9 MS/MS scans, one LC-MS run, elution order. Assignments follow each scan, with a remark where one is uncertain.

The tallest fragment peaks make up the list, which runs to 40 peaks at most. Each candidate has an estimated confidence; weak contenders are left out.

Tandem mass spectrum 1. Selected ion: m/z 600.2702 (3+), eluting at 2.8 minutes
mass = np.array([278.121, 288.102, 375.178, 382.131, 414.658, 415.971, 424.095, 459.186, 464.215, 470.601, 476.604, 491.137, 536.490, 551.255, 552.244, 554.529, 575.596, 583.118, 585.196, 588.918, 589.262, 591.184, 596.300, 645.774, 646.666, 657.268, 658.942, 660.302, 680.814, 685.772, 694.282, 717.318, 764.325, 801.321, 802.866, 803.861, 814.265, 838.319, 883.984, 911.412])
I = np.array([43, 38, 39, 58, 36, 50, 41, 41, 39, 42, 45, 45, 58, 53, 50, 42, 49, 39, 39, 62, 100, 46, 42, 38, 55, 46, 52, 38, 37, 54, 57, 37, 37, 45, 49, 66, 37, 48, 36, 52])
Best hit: GHTANAAHQNSSNNFTK
Conf.: 40%
Other candidates: none
Peak identities: 278.121 [b3-H2O] | 552.244 [b6] | 645.774 [b13++] | 694.282 [b14-NH3++] | 802.866 [y15++] | 911.412 [y8]

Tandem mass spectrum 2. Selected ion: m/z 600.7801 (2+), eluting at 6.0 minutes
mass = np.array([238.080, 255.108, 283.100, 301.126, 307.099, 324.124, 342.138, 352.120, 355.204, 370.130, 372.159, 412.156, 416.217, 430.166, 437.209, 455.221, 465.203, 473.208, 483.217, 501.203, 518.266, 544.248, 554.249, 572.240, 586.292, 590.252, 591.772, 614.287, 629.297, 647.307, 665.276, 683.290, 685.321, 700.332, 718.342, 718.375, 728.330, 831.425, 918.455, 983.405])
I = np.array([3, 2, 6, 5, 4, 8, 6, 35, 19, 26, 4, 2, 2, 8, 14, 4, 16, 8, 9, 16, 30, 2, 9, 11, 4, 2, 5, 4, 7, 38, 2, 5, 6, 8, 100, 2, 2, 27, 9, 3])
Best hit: [Glu->pyro-Glu]-EGGGSLAEYHAK
Conf.: 75%
Other candidates: none
Peak identities: 255.108 [a4] | 283.100 [b4] | 301.126 [int(YH)] | 342.138 [a5] | 352.120 [b5-H2O] | 355.204 [y3] | 370.130 [b5] | 372.159 [int(YHA)] | 412.156 [int(EYH-H2O)] | 416.217 [y7++] | 430.166 [int(EYH)] | 455.221 [a6] | 465.203 [b6-H2O] | 483.217 [b6] | 501.203 [int(AEYH)] | 518.266 [y4] | 554.249 [b7] | 591.772 [precursor-H2O++] | 629.297 [y5-H2O] | 647.307 [y5] | 665.276 [b8-H2O] | 683.290 [b8] | 700.332 [y6-H2O] | 718.342 [y6] | 831.425 [y7] | 918.455 [y8] | 983.405 [b10]

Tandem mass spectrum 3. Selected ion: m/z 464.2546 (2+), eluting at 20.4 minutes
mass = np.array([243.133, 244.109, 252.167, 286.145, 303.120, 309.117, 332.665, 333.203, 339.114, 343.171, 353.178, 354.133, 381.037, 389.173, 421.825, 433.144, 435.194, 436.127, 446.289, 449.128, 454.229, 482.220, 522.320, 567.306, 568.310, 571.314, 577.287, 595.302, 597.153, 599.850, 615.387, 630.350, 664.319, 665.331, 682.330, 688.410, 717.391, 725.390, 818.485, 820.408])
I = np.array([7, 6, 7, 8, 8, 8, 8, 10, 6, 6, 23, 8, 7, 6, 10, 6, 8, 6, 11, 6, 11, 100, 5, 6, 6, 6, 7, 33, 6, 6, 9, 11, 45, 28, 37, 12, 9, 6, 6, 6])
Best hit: QE[Dehydrated]LELSVK
Conf.: 75%
Other candidates: QELE[Dehydrated]LSVK (5%)
Peak identities, taking the likeliest candidate: 333.203 [y3] | 353.178 [b3] | 446.289 [y4] | 482.220 [b4] | 567.306 [a5] | 577.287 [b5-H2O] | 595.302 [b5] | 664.319 [b6-H2O] | 682.330 [b6] | 688.410 [y6]

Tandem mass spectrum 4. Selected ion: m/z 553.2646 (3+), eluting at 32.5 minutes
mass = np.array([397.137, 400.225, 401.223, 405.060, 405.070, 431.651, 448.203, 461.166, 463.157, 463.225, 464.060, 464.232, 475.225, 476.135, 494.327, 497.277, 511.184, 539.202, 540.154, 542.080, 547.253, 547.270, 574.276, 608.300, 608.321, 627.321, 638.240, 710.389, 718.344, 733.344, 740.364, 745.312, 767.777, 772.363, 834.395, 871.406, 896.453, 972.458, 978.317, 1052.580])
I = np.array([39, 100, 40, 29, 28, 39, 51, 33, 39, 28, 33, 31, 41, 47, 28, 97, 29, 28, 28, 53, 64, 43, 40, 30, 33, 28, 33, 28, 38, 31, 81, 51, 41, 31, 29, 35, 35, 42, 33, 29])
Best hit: PQNYLAHTWVADDK
Conf.: 70%
Other candidates: none
Peak identities: 448.203 [y4] | 463.225 [b8++] | 547.270 [y5] | 733.344 [y6] | 772.363 [y13-NH3++] | 834.395 [y7]

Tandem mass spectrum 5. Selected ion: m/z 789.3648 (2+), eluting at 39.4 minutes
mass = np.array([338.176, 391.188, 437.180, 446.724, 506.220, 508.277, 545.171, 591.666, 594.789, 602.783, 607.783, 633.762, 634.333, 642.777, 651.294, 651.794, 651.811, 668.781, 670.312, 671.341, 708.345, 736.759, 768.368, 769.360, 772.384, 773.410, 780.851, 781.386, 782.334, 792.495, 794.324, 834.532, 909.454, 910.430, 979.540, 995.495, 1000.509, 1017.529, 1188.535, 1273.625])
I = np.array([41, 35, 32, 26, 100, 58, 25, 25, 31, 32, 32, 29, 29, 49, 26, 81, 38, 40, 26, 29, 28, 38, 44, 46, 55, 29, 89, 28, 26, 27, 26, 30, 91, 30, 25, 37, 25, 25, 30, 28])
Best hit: YLNDYHTYAVYR
Conf.: 99%
Other candidates: none
Share of listed intensity explained: 39%; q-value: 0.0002; Order not fixed by the main ion series: Y1-L2, A9-V10, Y11-R12
Peak identities: 338.176 [y2] | 391.188 [b3] | 446.724 [y7-NH3++] | 506.220 [b4] | 508.277 [y4] | 642.777 [y10-NH3++] | 651.294 [y10++] | 671.341 [y5] | 772.384 [y6] | 780.851 [precursor-NH3++] | 909.454 [y7]

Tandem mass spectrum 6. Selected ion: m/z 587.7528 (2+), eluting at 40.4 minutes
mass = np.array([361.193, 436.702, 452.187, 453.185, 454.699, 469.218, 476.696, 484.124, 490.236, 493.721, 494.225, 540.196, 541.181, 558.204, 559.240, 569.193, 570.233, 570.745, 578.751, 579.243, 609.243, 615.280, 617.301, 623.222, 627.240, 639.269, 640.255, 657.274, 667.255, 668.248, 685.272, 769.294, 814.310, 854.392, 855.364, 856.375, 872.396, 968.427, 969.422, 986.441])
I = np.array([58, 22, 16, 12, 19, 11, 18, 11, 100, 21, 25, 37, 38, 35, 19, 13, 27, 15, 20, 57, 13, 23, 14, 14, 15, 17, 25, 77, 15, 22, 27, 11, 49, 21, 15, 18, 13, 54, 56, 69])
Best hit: GMNN[Ammonia-loss]WVEWR
Conf.: 55%
Other candidates: none
Peak identities: 361.193 [y2] | 436.702 [y6++] | 490.236 [y3] | 493.721 [y7++] | 494.225 [y7++ isotope] | 559.240 [y8++] | 578.751 [precursor-H2O++] | 579.243 [precursor-NH3++] | 657.274 [a6] | 667.255 [b6-H2O] | 668.248 [b6-NH3] | 685.272 [b6] | 814.310 [b7] | 854.392 [y6-H2O] | 855.364 [y6-NH3] | 872.396 [y6] | 968.427 [y7-H2O] | 969.422 [y7-NH3] | 986.441 [y7]

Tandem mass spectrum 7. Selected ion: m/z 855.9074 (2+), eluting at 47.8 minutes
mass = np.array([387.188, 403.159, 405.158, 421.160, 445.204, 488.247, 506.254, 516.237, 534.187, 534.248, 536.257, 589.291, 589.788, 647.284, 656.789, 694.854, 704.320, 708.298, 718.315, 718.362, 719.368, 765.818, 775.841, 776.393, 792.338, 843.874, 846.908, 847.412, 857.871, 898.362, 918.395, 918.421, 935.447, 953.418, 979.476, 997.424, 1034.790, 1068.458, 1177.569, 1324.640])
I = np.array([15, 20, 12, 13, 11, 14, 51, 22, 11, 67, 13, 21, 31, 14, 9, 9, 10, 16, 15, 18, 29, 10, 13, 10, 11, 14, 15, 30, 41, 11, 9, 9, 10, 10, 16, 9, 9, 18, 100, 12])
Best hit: LADSFPTNFGDSAGALK
Conf.: 80%
Other candidates: none
Peak identities: 387.188 [b4] | 506.254 [a5] | 516.237 [b5-H2O] | 534.248 [b5] | 589.291 [y12++] | 718.362 [y8] | 846.908 [precursor-H2O++] | 847.412 [precursor-NH3++] | 979.476 [y10] | 1177.569 [y12] | 1324.640 [y13]

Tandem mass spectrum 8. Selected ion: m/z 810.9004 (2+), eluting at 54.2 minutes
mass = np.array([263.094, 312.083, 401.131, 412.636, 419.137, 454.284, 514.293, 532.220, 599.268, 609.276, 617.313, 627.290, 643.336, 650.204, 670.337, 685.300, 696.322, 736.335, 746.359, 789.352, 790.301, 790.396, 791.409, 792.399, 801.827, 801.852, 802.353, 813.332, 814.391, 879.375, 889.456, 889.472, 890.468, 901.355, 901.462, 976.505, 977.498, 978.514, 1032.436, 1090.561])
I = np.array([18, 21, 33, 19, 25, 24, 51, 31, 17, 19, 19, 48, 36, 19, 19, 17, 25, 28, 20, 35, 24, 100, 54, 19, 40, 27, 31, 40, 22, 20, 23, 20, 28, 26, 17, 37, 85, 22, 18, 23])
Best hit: LSDDTISVFEPIER
Conf.: 90%
Other candidates: none
Share of listed intensity explained: 29%; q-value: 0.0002; Order not fixed by the main ion series: L1-T5, P11-R14
Peak identities: 419.137 [int(SDDT)] | 514.293 [y4] | 532.220 [b5] | 627.290 [b6-H2O] | 643.336 [y5] | 790.396 [y6] | 889.472 [y7] | 976.505 [y8]

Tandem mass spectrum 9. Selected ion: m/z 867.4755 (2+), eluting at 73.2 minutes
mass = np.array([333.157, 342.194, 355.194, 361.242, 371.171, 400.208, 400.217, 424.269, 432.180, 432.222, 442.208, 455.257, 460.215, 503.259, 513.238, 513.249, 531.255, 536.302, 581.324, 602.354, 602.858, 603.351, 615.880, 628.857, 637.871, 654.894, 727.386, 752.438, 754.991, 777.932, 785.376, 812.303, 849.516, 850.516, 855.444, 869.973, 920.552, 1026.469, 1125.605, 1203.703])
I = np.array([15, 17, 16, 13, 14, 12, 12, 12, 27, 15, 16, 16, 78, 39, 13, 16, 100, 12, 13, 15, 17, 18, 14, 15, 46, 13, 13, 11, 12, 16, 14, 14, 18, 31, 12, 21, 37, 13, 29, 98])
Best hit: MVTGAAPVSATVLTFLR
Conf.: 90%
Other candidates: none
Share of listed intensity explained: 59%; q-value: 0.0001; Order not fixed by the main ion series: M1-V2, T3-A5, P7-V8, T11-R17
Peak identities: 355.194 [int(APVS)] | 371.171 [b4-H2O] | 442.208 [b5-H2O] | 460.215 [b5] | 503.259 [a6] | 513.249 [b6-H2O] | 531.255 [b6] | 602.354 [y11++] | 602.858 [y11++ isotope] | 628.857 [y12-H2O++] | 637.871 [y12++] | 727.386 [b8] | 752.438 [y15++] | 849.516 [y7] | 920.552 [y8] | 1203.703 [y11]

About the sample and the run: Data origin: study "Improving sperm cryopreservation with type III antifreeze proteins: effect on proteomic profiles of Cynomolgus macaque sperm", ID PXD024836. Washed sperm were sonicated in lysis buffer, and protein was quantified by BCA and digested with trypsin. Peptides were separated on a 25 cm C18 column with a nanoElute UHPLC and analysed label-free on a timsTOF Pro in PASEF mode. The sample: organism: Macaca fascicularis; material: sperm. Proteolysis was carried out with trypsin. Source instrument: timsTOF Pro.